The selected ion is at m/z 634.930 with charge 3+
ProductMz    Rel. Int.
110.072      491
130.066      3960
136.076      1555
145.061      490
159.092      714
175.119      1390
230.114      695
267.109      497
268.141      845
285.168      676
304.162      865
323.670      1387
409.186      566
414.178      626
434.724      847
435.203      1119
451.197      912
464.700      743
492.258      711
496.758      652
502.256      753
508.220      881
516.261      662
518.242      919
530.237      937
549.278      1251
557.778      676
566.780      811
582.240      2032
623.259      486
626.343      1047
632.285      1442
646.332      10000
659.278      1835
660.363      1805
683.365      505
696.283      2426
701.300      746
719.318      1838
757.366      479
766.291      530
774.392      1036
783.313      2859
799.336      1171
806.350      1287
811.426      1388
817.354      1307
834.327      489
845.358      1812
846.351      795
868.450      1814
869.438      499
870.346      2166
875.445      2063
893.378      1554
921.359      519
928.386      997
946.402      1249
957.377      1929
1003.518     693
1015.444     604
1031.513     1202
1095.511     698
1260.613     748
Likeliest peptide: SGTFHEWTSSSNMM[Oxidation]ER, probability 0.60 or SGTFHEWTSSSNM[Oxidation]MER, probability 0.40
From protein: Serpin B11 (SERPINB11, Q96P15) | Position in protein: 265-280 | Measured neutral mass: 1901.768 Da
Labelled peaks (top candidate): 783.313 = y6 | 696.283 = y5 | 870.346 = y7 | 582.240 = y4 | 957.377 = y8 | 719.318 = y6-CH4SO | 659.278 = b6 | 845.358 = b7 | 893.378 = y8-CH4SO | 632.285 = y5-CH4SO | 175.119 = y1 | 806.350 = y7-CH4SO | 946.402 = b8 | 530.237 = b5 | 518.242 = y4-CH4SO | 451.197 = y3 | 508.220 = b9-H2O^2 | 304.162 = y2 | 464.700 = b8-H2O^2 | 159.092 = imm. W | 414.178 = b7-H2O^2 | 766.291 = y6-NH3 | 110.072 = imm. H | 145.061 = b2

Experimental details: Sample organism: Homo sapiens. Acquired with HCD fragmentation.